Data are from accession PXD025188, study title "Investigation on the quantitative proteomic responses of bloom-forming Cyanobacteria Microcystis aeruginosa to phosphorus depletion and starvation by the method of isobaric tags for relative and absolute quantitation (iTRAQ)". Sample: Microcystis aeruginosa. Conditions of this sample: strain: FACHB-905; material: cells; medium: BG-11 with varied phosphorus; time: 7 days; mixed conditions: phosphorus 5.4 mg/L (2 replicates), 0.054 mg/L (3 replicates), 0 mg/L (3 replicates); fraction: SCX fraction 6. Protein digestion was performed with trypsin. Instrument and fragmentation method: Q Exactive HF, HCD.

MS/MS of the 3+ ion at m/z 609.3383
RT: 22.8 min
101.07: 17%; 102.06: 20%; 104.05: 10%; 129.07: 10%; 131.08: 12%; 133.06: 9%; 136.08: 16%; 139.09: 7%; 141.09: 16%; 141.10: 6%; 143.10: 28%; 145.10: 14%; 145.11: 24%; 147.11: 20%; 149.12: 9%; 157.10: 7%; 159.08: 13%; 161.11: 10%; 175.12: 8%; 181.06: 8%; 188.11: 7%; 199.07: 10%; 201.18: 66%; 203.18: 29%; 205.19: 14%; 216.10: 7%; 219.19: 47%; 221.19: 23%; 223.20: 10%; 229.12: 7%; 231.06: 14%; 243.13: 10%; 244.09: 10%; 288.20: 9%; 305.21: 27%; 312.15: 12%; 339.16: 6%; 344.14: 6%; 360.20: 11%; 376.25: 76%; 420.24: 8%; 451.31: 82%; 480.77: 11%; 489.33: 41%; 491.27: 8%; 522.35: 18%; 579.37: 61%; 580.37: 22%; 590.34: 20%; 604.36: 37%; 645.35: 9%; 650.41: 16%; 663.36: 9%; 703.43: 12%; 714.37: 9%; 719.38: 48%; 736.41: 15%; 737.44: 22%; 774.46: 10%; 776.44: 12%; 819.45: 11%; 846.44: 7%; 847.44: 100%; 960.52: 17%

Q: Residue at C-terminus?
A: The residue is lysine (K).

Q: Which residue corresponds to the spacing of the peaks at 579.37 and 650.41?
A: The match is alanine (A): gap 71.04, residue mass 71.04.

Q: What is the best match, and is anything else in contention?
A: [iTRAQ8plex]-ALDDQLESAGAK[iTRAQ8plex] - 0.99

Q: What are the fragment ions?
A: 847.44 is b5; 451.31 is y1; 376.25 is b1; 579.37 is y3; 719.38 is b4; 489.33 is b2; 604.36 is b3; 305.21 is whole tag; 737.44 is y5; 102.06 is immonium E; 522.35 is y2; 960.52 is b6; 101.07 is immonium Q; 650.41 is y4; 231.06 is int(DD); 159.08 is int(SA); 131.08 is int(SA-CO); 129.07 is int(AG); 243.13 is int(LE); 244.09 is int(DQ); 216.10 is int(SAG); 229.12 is int(LD); 344.14 is int(LDD)

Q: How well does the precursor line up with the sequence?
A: The deviation from the calculated m/z of 609.3420 is -6.1 ppm.